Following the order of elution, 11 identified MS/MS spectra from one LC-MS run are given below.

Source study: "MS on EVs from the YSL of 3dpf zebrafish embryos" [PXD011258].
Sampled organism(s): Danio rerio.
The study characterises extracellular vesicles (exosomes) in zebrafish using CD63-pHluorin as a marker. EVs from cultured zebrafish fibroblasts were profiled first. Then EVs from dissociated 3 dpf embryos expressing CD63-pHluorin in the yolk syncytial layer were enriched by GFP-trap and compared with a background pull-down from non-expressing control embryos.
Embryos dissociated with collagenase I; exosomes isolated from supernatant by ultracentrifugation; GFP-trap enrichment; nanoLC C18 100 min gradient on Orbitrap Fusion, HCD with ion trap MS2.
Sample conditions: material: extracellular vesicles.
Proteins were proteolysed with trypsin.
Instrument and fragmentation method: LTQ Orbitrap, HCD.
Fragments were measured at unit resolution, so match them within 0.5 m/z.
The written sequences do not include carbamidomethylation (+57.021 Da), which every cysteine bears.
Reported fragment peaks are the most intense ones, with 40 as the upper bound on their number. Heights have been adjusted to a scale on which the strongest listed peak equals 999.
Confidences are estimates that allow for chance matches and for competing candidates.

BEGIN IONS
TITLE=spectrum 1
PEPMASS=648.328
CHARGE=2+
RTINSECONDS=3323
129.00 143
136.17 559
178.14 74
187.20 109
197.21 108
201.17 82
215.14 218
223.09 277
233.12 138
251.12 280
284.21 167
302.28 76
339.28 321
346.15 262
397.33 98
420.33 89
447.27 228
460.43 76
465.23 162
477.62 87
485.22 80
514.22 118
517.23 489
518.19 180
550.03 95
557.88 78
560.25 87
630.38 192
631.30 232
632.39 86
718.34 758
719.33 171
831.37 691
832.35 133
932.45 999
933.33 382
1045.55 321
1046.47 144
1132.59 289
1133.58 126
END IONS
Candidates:
#1 YSLTLSNPSGEK (0.99)
Mods: none
Elemental formula: C56H90N14O21
Bond coverage: 8 of 11
Order taken from the database: S9-K12
Ion assignments: 223.09 -> a2 | 233.12 -> b2-H2O | 251.12 -> b2 | 346.15 -> b3-H2O | 420.33 -> y4 | 447.27 -> b4-H2O | 465.23 -> b4 | 517.23 -> y5 | 518.19 -> y5 isotope | 557.88 -> y11-H2O(2+) | 560.25 -> b5-H2O | 631.30 -> y6 | 632.39 -> y6 isotope | 718.34 -> y7 | 719.33 -> y7 isotope | 831.37 -> y8 | 832.35 -> y8 isotope | 932.45 -> y9 | 933.33 -> y9 isotope | 1045.55 -> y10 | 1046.47 -> y10 isotope | 1132.59 -> y11 | 1133.58 -> y11 isotope

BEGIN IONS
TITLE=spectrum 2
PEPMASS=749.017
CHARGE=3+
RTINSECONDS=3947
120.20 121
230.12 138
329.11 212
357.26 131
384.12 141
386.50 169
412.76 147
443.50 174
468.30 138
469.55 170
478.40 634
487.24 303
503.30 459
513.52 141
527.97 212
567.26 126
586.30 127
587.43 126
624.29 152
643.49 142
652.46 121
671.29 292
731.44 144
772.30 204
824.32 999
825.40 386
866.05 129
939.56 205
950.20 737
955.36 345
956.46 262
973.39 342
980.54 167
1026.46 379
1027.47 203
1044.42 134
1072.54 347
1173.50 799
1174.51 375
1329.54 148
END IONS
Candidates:
#1 RCSVPATNSVFSDPCVGTYK (0.99)
Mods: only the fixed ones
Elemental formula: C95H149N27O32S2
Bond coverage: 10 of 19
Order taken from the database: R1-V4, P5-A6, N8-S9, P14-C15, G17-K20
Ion assignments: 120.20 -> immonium F | 412.76 -> y7(2+) | 468.30 -> y4 | 487.24 -> b9(2+) | 503.30 -> b4 | 527.97 -> b10-H2O(2+) | 567.26 -> y5 | 671.29 -> b6 | 772.30 -> b7 | 824.32 -> y7 | 825.40 -> y7 isotope | 939.56 -> y8 | 955.36 -> b9-H2O | 956.46 -> b9-H2O isotope | 973.39 -> b9 | 1026.46 -> y9 | 1027.47 -> y9 isotope | 1072.54 -> b10 | 1173.50 -> y10 | 1174.51 -> y10 isotope

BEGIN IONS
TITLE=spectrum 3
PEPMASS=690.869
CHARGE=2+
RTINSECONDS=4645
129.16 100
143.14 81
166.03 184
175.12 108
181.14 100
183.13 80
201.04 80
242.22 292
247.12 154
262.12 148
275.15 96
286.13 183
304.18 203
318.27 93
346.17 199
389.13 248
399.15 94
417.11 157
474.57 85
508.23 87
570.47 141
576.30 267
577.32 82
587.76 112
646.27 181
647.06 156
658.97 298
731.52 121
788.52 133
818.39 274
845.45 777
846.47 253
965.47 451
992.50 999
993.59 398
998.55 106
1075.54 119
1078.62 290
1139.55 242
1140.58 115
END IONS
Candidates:
#1 AAVM(ox)FGVINTVSR (0.99)
Mods: oxidation on M4
Elemental formula: C60H101N17O18S
Bond coverage: 8 of 12
Order taken from the database: V7-I8, N9-V11
Ion assignments: 143.14 -> b2 | 175.12 -> y1 | 242.22 -> b3 | 262.12 -> y2 | 389.13 -> b4 | 508.23 -> a5 | 570.47 -> y10(2+) | 576.30 -> y5 | 577.32 -> y5 isotope | 788.52 -> y7 | 845.45 -> y8 | 846.47 -> y8 isotope | 992.50 -> y9 | 993.59 -> y9 isotope | 1139.55 -> y10 | 1140.58 -> y10 isotope

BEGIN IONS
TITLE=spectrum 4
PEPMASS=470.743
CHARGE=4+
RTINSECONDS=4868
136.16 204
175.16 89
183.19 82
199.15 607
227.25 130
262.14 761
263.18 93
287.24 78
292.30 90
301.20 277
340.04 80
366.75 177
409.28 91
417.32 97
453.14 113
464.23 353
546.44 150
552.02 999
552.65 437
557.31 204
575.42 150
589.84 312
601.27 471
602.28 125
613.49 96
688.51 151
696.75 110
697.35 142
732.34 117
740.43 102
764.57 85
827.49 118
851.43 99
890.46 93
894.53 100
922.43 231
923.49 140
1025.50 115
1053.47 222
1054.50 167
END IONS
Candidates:
#1 LISFRPIYSAMHSDSR (0.99)
Mods: none
Elemental formula: C83H130N24O24S
Bond coverage: 9 of 15
Order taken from the database: S3-I7, S9-A10, S13-D14
Ion assignments: 136.16 -> immonium Y | 175.16 -> y1 | 199.15 -> a2 | 227.25 -> b2 | 262.14 -> y2 | 301.20 -> y5(2+) | 366.75 -> y6(2+) | 464.23 -> y4 | 552.02 -> y14(3+) | 589.84 -> y15(3+) | 601.27 -> y5 | 602.28 -> y5 isotope | 697.35 -> b6-NH3 | 732.34 -> y6 | 827.49 -> b7 or y14(2+) | 890.46 -> y8 | 1053.47 -> y9 | 1054.50 -> y9 isotope

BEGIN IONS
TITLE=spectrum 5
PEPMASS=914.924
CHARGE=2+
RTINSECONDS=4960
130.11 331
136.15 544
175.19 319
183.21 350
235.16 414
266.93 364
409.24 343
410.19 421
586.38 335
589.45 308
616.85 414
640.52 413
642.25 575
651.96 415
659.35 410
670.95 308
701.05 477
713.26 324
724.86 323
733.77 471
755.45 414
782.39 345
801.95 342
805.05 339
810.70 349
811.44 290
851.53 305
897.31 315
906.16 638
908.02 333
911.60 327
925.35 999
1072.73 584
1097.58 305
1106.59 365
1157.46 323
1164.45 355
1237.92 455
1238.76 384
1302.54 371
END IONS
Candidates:
#1 YTYVDDFGLLHNEDK (0.99)
Mods: none
Elemental formula: C83H117N19O28
Bond coverage: 4 of 14
Order taken from the database: Y1-V4, G8-L9, L10-K15
Ion assignments: 410.19 -> b3-H2O | 642.25 -> y5 or b5 | 651.96 -> y11(2+) | 755.45 -> y6 | 906.16 -> prec-H2O(2+) | 925.35 -> y8 | 1072.73 -> y9 | 1302.54 -> y11

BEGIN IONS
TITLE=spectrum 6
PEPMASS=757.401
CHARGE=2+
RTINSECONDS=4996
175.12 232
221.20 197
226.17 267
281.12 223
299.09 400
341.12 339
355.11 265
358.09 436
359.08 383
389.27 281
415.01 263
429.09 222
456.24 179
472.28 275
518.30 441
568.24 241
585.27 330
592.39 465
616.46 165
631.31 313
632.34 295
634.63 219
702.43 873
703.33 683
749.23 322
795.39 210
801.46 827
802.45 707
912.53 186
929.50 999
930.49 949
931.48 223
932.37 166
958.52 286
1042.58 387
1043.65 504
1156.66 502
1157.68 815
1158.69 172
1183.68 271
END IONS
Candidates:
#1 NDQNLQVALELTR (0.99)
Mods: none
Elemental formula: C63H108N20O23
Bond coverage: 9 of 12
Order taken from the database: N1-Q3, L11-T12
Ion assignments: 175.12 -> y1 | 341.12 -> b3-NH3 | 358.09 -> b3 | 389.27 -> y3 | 456.24 -> y8-H2O(2+) | 472.28 -> b4 | 518.30 -> y4 | 568.24 -> b5-NH3 | 585.27 -> b5 | 631.31 -> y5 | 702.43 -> y6 | 749.23 -> prec-NH3(2+) | 795.39 -> b7-NH3 | 801.46 -> y7 | 912.53 -> y8-NH3 | 929.50 -> y8 | 1042.58 -> y9 | 1156.66 -> y10

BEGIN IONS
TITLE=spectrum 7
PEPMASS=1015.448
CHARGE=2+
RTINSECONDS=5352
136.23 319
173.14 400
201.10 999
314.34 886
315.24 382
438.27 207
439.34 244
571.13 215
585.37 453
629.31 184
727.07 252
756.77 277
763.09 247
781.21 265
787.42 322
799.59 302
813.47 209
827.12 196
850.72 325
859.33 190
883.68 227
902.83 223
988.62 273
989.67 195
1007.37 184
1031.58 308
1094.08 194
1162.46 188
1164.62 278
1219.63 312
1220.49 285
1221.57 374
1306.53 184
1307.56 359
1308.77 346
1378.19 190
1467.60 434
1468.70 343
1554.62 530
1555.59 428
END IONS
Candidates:
#1 SLLYSCSGMEDTTFGYAK (0.99)
Mods: only the fixed ones
Elemental formula: C88H132N20O31S2
Bond coverage: 9 of 17
Order taken from the database: S1-L2, Y4-C6, E10-D11, G15-K18
Ion assignments: 136.23 -> immonium Y | 173.14 -> a2 | 201.10 -> b2 | 314.34 -> b3 | 438.27 -> y4 | 585.37 -> y5 | 787.42 -> y7 | 859.33 -> y15(2+) | 1007.37 -> prec-NH3(2+) | 1031.58 -> y9 | 1162.46 -> y10 | 1219.63 -> y11 | 1220.49 -> y11 isotope | 1306.53 -> y12

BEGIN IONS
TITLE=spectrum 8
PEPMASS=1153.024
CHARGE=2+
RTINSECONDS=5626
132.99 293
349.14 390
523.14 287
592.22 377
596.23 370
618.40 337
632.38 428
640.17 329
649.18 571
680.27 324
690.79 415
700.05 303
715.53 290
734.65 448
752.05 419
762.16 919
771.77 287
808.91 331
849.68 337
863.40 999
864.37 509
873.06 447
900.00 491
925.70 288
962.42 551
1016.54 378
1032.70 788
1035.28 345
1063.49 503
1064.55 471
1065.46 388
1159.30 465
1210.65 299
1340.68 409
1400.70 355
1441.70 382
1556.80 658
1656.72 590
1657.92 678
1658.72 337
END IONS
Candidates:
#1 SNFSNVTDTEFTVTGLACGER (0.90)
Mods: only the fixed ones
Elemental formula: C96H149N27O37S
Bond coverage: 7 of 20
Order taken from the database: S1-F3, S4-V6, T7-E10, T14-L16, A17-R21
Ion assignments: 349.14 -> b3 | 523.14 -> y10-H2O(2+) | 592.22 -> y5 | 649.18 -> b6 | 863.40 -> y8 | 864.37 -> y8 isotope | 962.42 -> y9 | 1063.49 -> y10 | 1210.65 -> y11 | 1656.72 -> y15 | 1657.92 -> y15 isotope

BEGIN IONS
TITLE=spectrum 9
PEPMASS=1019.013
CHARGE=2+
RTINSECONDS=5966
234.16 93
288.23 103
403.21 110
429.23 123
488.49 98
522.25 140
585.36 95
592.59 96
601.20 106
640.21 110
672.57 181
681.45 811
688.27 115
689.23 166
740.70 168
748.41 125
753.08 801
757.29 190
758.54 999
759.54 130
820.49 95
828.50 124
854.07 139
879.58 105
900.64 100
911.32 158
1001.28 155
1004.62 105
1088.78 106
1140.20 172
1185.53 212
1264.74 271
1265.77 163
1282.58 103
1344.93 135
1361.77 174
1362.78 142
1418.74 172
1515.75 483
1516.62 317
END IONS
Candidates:
#1 DTFGTPGPPYNLTITEVSK (0.90)
Mods: none
Elemental formula: C92H141N21O31
Bond coverage: 7 of 18
Order taken from the database: D1-T2, F3-T5, P9-Y10, N11-V17, S18-K19
Ion assignments: 234.16 -> y2 | 403.21 -> b4-H2O | 522.25 -> b5 | 601.20 -> b6-H2O | 672.57 -> y12-H2O(2+) | 681.45 -> y12(2+) | 758.54 -> y14(2+) | 828.50 -> y16-H2O(2+) | 911.32 -> y17(2+) | 1004.62 -> y9 | 1264.74 -> y11 | 1265.77 -> y11 isotope | 1361.77 -> y12 | 1362.78 -> y12 isotope | 1418.74 -> y13 | 1515.75 -> y14 | 1516.62 -> y14 isotope

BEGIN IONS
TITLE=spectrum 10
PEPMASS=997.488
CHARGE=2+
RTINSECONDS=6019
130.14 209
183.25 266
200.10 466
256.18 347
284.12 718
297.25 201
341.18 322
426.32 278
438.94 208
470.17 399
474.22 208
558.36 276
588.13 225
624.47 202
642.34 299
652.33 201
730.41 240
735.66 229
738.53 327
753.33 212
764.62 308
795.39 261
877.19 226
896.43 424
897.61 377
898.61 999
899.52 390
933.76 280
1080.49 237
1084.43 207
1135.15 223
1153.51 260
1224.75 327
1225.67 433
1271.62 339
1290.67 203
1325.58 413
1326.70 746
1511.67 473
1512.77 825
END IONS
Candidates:
#1 AQPWWTAEQTGYTDLVK (0.99)
Mods: none
Elemental formula: C92H132N22O28
Bond coverage: 10 of 16
Order taken from the database: A1-Q2, E8-Q9, Y12-T13, D14-K17
Ion assignments: 130.14 -> y1-NH3 | 200.10 -> b2 | 297.25 -> b3 | 341.18 -> y3-H2O | 474.22 -> y4 | 558.36 -> y5-NH3 | 652.33 -> b5-NH3 | 738.53 -> y6 | 753.33 -> b6-NH3 | 795.39 -> y7 | 896.43 -> y8 | 1080.49 -> b9-H2O | 1153.51 -> y10 | 1224.75 -> y11 | 1325.58 -> y12 | 1511.67 -> y13

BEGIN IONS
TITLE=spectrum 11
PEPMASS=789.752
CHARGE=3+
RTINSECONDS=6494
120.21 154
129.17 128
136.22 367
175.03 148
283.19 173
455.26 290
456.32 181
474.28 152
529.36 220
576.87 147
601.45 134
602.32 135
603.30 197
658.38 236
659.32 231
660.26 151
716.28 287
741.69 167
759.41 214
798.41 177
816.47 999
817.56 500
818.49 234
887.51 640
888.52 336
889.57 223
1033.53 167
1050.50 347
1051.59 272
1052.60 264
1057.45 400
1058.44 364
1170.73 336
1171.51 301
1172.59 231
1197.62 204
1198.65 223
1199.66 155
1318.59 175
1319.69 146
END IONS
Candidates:
#1 KVQVPSCEEIFYAGTGSLLLR (0.99)
Mods: only the fixed ones
Elemental formula: C106H171N27O32S
Bond coverage: 10 of 20
Order taken from the database: K1-V4, P5-E9, S17-L20
Ion assignments: 120.21 -> immonium F | 136.22 -> immonium Y | 175.03 -> y1 | 455.26 -> b4 | 529.36 -> b9(2+) | 576.87 -> b10-H2O(2+) | 601.45 -> y5 | 658.38 -> y6 | 759.41 -> y7 | 798.41 -> y8-H2O | 816.47 -> y8 | 817.56 -> y8 isotope | 887.51 -> y9 | 888.52 -> y9 isotope | 1033.53 -> y10-NH3 | 1050.50 -> y10 | 1051.59 -> y10 isotope | 1057.45 -> b9 | 1170.73 -> b10 | 1197.62 -> y11